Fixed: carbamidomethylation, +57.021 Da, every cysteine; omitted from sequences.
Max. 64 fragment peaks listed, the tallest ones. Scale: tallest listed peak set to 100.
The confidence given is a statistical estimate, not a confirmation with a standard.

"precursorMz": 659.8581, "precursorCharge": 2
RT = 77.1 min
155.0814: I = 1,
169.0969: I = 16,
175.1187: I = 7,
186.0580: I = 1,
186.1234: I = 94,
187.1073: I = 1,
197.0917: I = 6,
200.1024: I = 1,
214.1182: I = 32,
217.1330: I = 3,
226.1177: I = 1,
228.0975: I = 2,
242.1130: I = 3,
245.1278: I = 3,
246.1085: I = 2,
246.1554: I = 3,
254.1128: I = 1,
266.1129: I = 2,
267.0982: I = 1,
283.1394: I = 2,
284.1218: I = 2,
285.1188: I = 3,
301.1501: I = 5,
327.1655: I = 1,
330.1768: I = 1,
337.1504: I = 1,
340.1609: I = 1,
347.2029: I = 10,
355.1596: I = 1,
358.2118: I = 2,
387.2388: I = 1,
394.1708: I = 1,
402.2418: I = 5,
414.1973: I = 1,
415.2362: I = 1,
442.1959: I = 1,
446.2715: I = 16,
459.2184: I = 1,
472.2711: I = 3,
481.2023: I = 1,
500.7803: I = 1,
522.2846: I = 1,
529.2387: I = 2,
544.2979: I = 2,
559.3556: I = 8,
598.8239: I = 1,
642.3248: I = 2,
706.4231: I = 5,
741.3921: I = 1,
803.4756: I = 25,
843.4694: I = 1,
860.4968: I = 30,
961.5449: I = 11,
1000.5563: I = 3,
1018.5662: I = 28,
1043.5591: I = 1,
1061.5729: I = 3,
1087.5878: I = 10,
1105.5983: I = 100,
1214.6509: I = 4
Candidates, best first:
1. NVSGTGPFIVTAR - confident
Modified residues: none
Theoretical neutral mass: 1317.7041 Da
Intensity explained: 92%
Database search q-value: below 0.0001
Protein: Oligopeptide/dipeptide ABC transporter, periplasmic substrate-binding protein (SPO3774, Q5LLZ1)
Species: Ruegeria pomeroyi
Order taken from the database: N1-V2
Ions assigned:
155.0814: I = 1 int(GP),
169.0969: I = 16 int(VS-18),
175.1187: I = 7 y1,
186.0580: I = 1 n/a,
186.1234: I = 94 a2,
187.1073: I = 1 int(VS),
197.0917: I = 6 b2-17,
200.1024: I = 1 n/a,
214.1182: I = 32 b2,
217.1330: I = 3 int(PF-28),
226.1177: I = 1 n/a,
228.0975: I = 2 int(SGT-18),
242.1130: I = 3 n/a,
245.1278: I = 3 int(PF),
246.1085: I = 2 int(SGT),
246.1554: I = 3 y2,
254.1128: I = 1 n/a,
266.1129: I = 2 n/a,
267.0982: I = 1 n/a,
283.1394: I = 2 b3-18,
284.1218: I = 2 b3-17,
285.1188: I = 3 n/a,
301.1501: I = 5 b3,
327.1655: I = 1 n/a,
330.1768: I = 1 y3-17,
337.1504: I = 1 n/a,
340.1609: I = 1 b4-18,
347.2029: I = 10 y3,
355.1596: I = 1 n/a,
358.2118: I = 2 int(PFI),
387.2388: I = 1 n/a,
394.1708: I = 1 n/a,
402.2418: I = 5 y7^2,
414.1973: I = 1 n/a,
415.2362: I = 1 int(GPFI),
442.1959: I = 1 b5-17,
446.2715: I = 16 y4,
459.2184: I = 1 b5,
472.2711: I = 3 y9-18^2,
481.2023: I = 1 n/a,
500.7803: I = 1 y10-18^2,
522.2846: I = 1 n/a,
529.2387: I = 2 n/a,
544.2979: I = 2 y11-18^2,
559.3556: I = 8 y5,
598.8239: I = 1 n/a,
642.3248: I = 2 n/a,
706.4231: I = 5 y6,
741.3921: I = 1 n/a,
803.4756: I = 25 y7,
843.4694: I = 1 y8-17,
860.4968: I = 30 y8,
961.5449: I = 11 y9,
1000.5563: I = 3 y10-18,
1018.5662: I = 28 y10,
1043.5591: I = 1 n/a,
1061.5729: I = 3 n/a,
1087.5878: I = 10 y11-18,
1105.5983: I = 100 y11,
1214.6509: I = 4 n/a

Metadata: Species listed for the study: Alteromonas macleodii and Ruegeria pomeroyi DSS-3. Sample details: strain: DSS-3; material: cells; medium: acetate. The proteins underwent trypsin digestion. The data come from Orbitrap Fusion.